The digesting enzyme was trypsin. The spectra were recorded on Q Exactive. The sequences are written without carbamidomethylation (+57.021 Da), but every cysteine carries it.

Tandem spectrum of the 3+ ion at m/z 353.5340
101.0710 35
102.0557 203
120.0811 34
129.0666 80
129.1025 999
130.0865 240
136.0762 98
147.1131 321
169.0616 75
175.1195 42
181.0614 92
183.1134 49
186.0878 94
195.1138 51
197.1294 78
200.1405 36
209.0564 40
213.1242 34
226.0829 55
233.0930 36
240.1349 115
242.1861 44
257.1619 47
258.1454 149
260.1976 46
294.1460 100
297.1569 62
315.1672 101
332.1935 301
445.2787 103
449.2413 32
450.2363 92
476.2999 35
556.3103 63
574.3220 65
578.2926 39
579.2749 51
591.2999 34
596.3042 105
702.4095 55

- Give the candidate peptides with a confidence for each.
  ENLKELGQK (near certain, 99%)

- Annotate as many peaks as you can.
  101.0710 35 Imm-Q
102.0557 203 a1
120.0811 34 ?
129.0666 80 ?
129.1025 999 y1-18
130.0865 240 y1-17
136.0762 98 ?
147.1131 321 y1
169.0616 75 ?
175.1195 42 ?
181.0614 92 ?
183.1134 49 ?
186.0878 94 int GQ
195.1138 51 ?
197.1294 78 ?
200.1405 36 ?
209.0564 40 ?
213.1242 34 ?
226.0829 55 b2-18
233.0930 36 ?
240.1349 115 ?
242.1861 44 int LK
257.1619 47 y2-18
258.1454 149 y2-17
260.1976 46 ?
294.1460 100 ?
297.1569 62 ?
315.1672 101 y3-17
332.1935 301 y3
445.2787 103 y4
449.2413 32 ?
450.2363 92 ?
476.2999 35 ?
556.3103 63 y5-18
574.3220 65 y5
578.2926 39 ?
579.2749 51 ?
591.2999 34 ?
596.3042 105 b5-18
702.4095 55 y6